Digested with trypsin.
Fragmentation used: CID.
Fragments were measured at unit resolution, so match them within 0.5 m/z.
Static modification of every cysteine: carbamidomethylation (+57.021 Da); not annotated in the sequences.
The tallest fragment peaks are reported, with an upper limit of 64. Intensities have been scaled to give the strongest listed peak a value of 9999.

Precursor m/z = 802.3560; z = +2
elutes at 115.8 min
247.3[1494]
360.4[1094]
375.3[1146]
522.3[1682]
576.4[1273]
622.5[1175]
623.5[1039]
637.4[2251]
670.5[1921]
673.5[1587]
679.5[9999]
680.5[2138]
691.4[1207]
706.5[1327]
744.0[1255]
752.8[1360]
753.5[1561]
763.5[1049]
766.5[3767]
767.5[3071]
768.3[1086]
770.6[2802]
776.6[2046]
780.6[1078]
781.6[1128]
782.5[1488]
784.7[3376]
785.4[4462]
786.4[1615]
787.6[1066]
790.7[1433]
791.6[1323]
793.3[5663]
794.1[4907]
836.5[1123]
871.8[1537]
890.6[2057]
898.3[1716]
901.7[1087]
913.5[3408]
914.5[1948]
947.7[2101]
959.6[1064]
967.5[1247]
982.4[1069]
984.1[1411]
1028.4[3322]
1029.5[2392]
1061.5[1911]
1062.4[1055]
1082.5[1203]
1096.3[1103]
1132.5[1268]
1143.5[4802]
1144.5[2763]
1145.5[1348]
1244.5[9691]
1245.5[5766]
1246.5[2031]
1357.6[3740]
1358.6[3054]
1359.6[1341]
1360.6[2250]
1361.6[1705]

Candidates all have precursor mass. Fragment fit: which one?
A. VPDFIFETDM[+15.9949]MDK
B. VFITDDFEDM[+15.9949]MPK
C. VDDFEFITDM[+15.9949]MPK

Chosen: B (VFITDDFEDM[+15.9949]MPK). Series b and y, matched ions: 2 for A, 19 for B and 8 for C.

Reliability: highly likely
Next best: VFITDDFEDMM[+15.9949]PK - less likely
Fragment matches (top candidate): b2 at 247.3, b3 at 360.4, y3 at 375.3, y4 at 522.3, b5 at 576.4, y5 at 637.4, y11++ at 679.5, b6 at 691.4, y12++ at 752.8, y6 at 766.5, prec-H2O++ at 793.3, y7 at 913.5, y7 isotope at 914.5, b8 at 967.5, y8 at 1028.4, y8 isotope at 1029.5, b9 at 1082.5, y9 at 1143.5, y9 isotope at 1144.5, y10 at 1244.5, y10 isotope at 1245.5, y11 at 1357.6, y11 isotope at 1358.6, b11 at 1360.6, b11 isotope at 1361.6